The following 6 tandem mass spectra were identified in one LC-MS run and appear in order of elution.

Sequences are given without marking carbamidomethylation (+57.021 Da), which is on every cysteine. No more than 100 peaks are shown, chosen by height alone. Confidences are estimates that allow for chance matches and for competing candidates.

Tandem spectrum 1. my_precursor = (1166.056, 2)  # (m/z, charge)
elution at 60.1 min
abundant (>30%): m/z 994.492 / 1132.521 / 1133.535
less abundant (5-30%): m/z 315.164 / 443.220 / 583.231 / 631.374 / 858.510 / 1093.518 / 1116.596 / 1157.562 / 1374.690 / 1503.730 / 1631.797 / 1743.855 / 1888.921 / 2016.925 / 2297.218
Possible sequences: {"NSLQEQQEEEEEARKNLEK": "90%"}
Explained peaks:
- b3, 315.164
- b4, 443.220
- y5, 631.374
- y7, 858.510
- y9, 1116.596
- prec-NH3++, 1157.562
- y11, 1374.690
- y12, 1503.730
- y13, 1631.797
- y15, 1888.921
- y16, 2016.925

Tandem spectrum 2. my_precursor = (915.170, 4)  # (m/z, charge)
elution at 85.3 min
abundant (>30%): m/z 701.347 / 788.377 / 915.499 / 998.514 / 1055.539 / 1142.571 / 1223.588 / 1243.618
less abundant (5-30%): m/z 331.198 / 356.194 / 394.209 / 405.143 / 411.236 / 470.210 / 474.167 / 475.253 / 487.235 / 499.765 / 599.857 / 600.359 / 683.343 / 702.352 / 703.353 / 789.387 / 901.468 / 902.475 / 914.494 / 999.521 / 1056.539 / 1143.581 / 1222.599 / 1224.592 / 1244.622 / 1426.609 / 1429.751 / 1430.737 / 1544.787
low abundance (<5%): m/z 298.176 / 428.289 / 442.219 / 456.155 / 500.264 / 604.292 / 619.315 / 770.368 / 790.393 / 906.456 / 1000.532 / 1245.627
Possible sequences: {"GLGQMTTNADTDGDSYKDKTESVTSGPLSPEGSPSK": "90%"}
Explained peaks:
- internal PLS, 298.176
- y3, 331.198
- b4, 356.194
- b5-NH3, 470.210
- y5, 475.253
- b5, 487.235
- y10++, 499.765
- y10++ 13C, 500.264
- y6, 604.292
- y7-H2O, 683.343
- y7, 701.347
- y7 13C, 702.352
- y7 13C2, 703.353
- y8-H2O, 770.368
- y8, 788.377
- y8 13C, 789.387
- y8 13C2, 790.393
- y9, 901.468
- y9 13C, 902.475
- y10, 998.514
- y10 13C, 999.521
- y10 13C2, 1000.532
- y11, 1055.539
- y11 13C, 1056.539
- y12, 1142.571
- y12 13C, 1143.581
- y13, 1243.618
- y13 13C, 1244.622
- y13 13C2, 1245.627

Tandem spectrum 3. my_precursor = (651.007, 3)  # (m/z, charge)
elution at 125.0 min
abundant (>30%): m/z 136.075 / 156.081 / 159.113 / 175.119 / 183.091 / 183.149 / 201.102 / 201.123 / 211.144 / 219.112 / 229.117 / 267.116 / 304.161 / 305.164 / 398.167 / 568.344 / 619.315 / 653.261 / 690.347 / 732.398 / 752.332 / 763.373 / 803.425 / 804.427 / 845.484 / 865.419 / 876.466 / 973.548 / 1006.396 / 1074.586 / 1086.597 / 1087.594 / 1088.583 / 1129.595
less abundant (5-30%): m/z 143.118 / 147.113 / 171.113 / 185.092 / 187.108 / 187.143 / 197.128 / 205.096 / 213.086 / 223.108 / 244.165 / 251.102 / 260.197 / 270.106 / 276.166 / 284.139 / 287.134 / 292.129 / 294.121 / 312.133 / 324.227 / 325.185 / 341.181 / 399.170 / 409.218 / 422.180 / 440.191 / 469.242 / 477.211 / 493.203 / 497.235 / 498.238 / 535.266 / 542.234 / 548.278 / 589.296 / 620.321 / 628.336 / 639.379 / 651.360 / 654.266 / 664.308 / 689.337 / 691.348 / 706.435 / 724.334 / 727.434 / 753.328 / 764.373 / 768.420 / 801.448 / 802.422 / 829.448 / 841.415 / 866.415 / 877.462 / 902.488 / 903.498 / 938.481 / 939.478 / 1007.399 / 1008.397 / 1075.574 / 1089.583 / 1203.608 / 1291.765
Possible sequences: {"HQDSGQVIPLIVESCIR": "99%"}
Explained peaks:
- y1, 175.119
- y4, 535.266
- b6, 653.261
- b6 13C, 654.266
- y5, 664.308
- a7, 724.334
- b7, 752.332
- y6, 763.373
- y6 13C, 764.373
- b8, 865.419
- b8 13C, 866.415
- y7, 876.466
- y7 13C, 877.462
- y9, 1086.597
- y9 13C, 1087.594

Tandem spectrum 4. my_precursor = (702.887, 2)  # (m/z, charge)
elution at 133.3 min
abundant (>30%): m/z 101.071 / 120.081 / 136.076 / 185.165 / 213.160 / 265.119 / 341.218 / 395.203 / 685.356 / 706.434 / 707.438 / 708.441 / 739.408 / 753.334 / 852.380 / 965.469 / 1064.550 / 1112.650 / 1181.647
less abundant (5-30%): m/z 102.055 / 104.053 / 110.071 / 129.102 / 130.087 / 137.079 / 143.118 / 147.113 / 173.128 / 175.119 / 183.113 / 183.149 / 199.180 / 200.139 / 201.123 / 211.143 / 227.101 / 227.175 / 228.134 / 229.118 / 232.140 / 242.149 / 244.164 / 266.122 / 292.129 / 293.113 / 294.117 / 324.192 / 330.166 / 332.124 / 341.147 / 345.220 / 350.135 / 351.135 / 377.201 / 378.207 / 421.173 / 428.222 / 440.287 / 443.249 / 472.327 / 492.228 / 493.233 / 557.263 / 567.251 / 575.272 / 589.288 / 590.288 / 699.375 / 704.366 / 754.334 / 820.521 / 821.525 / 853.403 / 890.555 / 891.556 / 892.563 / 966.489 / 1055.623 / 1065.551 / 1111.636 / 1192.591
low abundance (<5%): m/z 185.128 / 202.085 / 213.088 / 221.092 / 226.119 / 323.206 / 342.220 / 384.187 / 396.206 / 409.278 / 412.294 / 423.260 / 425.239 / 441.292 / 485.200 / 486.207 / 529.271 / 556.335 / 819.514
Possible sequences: {"VLQVIVWGDYGR": "99%"}
Explained peaks:
- Q immonium, 101.071
- Y immonium, 136.076
- Y immonium 13C, 137.079
- y1, 175.119
- a2, 185.165
- b2, 213.160
- y2, 232.140
- b3-H2O, 323.206
- b3-NH3, 324.192
- b3, 341.218
- b3 13C, 342.220
- y3, 395.203
- y3 13C, 396.206
- a4, 412.294
- b4-NH3, 423.260
- b4, 440.287
- b4 13C, 441.292
- y5, 567.251
- y6, 753.334
- y6 13C, 754.334
- y9, 1064.550
- y9 13C, 1065.551

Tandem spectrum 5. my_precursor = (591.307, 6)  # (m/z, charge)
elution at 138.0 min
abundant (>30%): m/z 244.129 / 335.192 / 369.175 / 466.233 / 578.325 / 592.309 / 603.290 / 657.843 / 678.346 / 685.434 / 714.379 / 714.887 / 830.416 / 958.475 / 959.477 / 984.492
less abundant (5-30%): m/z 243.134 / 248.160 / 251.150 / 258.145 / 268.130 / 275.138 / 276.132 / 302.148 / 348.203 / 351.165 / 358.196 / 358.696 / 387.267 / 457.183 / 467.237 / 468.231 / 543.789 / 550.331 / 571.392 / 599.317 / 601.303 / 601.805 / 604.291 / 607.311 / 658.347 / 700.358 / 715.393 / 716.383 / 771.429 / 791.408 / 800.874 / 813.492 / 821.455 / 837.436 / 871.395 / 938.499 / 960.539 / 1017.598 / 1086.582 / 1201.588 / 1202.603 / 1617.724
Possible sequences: {"QGVTPLHLASQEGHTDMVTLLLDKGANIHMSTK": "90%"}
Explained peaks:
- internal DK, 244.129
- y2, 248.160
- internal LH, 251.150
- internal GVT, 258.145
- b3-NH3, 268.130
- y5++, 302.148
- y3, 335.192
- internal PLH, 348.203
- b7-H2O++, 358.196
- b7-H2O++ 13C, 358.696
- b4-NH3, 369.175
- internal HMST, 457.183
- y4, 466.233
- y4 13C, 467.237
- y10++, 543.789
- b6-H2O, 578.325
- y11++, 601.303
- y11++ 13C, 601.805
- y5, 603.290
- y5 13C, 604.291
- y12++, 657.843
- y12++ 13C, 658.347
- y13++, 714.379
- y6, 716.383
- y15++, 821.455
- y7, 830.416
- y9, 958.475
- y9 13C, 959.477
- y10, 1086.582
- y11, 1201.588

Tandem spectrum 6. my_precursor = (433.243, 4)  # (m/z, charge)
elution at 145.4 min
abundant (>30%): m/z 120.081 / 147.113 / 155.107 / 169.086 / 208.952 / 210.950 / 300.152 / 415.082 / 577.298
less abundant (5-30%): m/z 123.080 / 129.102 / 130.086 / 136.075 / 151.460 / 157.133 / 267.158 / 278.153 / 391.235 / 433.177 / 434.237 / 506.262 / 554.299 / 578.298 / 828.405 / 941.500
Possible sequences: {"KHMVFLGGAVLADIMK": "90%"}
Explained peaks:
- F immonium, 120.081
- y1-H2O, 129.102
- y1-NH3, 130.086
- y1, 147.113
- y2, 278.153
- internal LAD, 300.152
- y3, 391.235
- y4, 506.262
- y5, 577.298
- y5 13C, 578.298
- b9, 941.500

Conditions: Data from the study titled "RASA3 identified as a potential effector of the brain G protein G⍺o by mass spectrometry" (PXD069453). The sample was prepared from Mus musculus. Experimental condition: material: whole brain lysate immunoprecipitate; treatment: control IgG IP; extract: gel plug in-gel tryptic digest. Peptides were generated by digestion with trypsin. The peptides were measured on Q Exactive Plus.